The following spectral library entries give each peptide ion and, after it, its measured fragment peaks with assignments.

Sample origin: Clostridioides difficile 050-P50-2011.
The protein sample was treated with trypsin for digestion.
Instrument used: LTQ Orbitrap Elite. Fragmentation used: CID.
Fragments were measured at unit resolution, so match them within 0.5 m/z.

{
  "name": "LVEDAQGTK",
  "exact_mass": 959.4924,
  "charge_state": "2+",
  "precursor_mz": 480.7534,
  "productMz": [147.01, 185.22, 186.16, 213.12, 214.19, 226.23, 244.22, 305.29, 342.24, 364.43, 365.41, 374.85, 382.93, 413.43, 416.04, 420.38, 421.39, 422.44, 423.47, 424.46, 432.37, 433.47, 436.50, 445.52, 446.41, 447.37, 451.54, 452.48, 453.56, 454.67, 457.42, 458.34, 459.31, 462.15, 463.32, 464.26, 468.46, 471.08, 471.97, 472.80, 504.33, 619.45, 620.45, 656.35, 715.57, 730.43, 731.43, 748.44, 749.43, 796.54, 814.47, 847.48, 848.53],
  "relInt": [1, 21, 1, 18, 1, 1, 3, 3, 3, 1, 2, 2, 1, 3, 1, 1, 1, 8, 2, 2, 1, 2, 1, 1, 1, 1, 1, 2, 2, 1, 3, 2, 2, 4, 12, 4, 1, 9, 17, 3, 2, 13, 3, 2, 3, 2, 1, 100, 30, 1, 1, 4, 1],
  "ion": ["", "a2", "", "b2", "", "", "", "y3", "b3", "", "", "", "", "", "", "", "", "", "", "", "", "", "", "", "", "", "", "", "", "", "b4", "", "", "", "", "", "", "", "parent-H2O(2+)", "", "y5", "y6", "y6 iso1", "", "", "y7-H2O", "y7-H2O iso1", "y7", "y7 iso1", "", "", "y8", "y8 iso1"]
}
Conf.: confident

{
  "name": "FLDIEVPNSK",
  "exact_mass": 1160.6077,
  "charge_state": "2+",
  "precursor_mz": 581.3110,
  "productMz": [201.12, 233.13, 234.11, 261.16, 262.14, 376.19, 377.16, 412.90, 418.29, 428.25, 445.28, 446.28, 460.41, 461.28, 462.22, 478.59, 487.60, 488.36, 489.32, 490.32, 505.54, 507.66, 531.62, 532.50, 533.36, 535.34, 538.86, 544.39, 545.36, 549.24, 550.38, 551.46, 557.58, 560.47, 562.64, 563.46, 564.47, 566.39, 568.95, 569.85, 570.58, 571.65, 572.57, 600.39, 604.37, 618.34, 619.46, 655.25, 672.32, 673.42, 674.47, 699.38, 707.15, 717.53, 718.47, 732.46, 741.27, 757.87, 785.66, 786.52, 787.44, 901.54, 902.48, 1014.70],
  "relInt": [4, 23, 3, 19, 5, 27, 6, 4, 4, 7, 69, 10, 3, 24, 7, 4, 17, 4, 19, 5, 11, 5, 4, 6, 5, 4, 6, 35, 11, 5, 5, 4, 4, 4, 7, 23, 10, 7, 8, 6, 5, 17, 24, 5, 5, 18, 5, 5, 7, 75, 23, 4, 5, 47, 13, 4, 4, 7, 6, 24, 9, 100, 38, 4],
  "ion": ["", "a2", "", "b2", "", "b3", "b3 iso1", "", "", "y4-NH3", "y4", "y4 iso1", "", "a4", "", "", "", "", "b4", "b4 iso1", "", "", "", "", "", "", "", "y5", "y5 iso1", "", "", "", "", "", "", "", "", "", "", "", "", "", "parent-H2O(2+)", "b5-H2O", "", "b5", "b5 iso1", "", "", "y6", "y6 iso1", "b6-H2O", "", "b6", "b6 iso1", "", "", "", "", "y7", "y7 iso1", "y8", "y8 iso1", "y9"]
}
Conf.: confident